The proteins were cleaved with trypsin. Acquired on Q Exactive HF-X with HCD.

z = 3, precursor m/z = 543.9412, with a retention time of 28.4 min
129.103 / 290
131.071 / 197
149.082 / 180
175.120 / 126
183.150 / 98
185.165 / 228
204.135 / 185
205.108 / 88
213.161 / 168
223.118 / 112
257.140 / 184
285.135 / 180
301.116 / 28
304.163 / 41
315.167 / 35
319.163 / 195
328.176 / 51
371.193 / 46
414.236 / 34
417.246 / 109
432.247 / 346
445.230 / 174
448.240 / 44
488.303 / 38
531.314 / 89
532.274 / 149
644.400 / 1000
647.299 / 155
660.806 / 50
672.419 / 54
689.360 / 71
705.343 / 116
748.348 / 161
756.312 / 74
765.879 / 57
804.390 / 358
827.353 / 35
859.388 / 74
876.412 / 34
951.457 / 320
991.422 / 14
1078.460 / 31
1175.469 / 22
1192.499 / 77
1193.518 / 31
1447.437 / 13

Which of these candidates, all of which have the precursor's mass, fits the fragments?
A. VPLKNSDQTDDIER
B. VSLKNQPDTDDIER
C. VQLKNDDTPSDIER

A, VPLKNSDQTDDIER.

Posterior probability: 99%
Identified fragments:
748.348,y6
647.299,y5
532.274,y4
175.120,y1
417.246,y3
1192.499,y10
859.388,y7-NH3
765.879,y13^2+
660.806,y11^2+
304.163,y2
876.412,y7
1078.460,y9
1175.469,y10-NH3
991.422,y8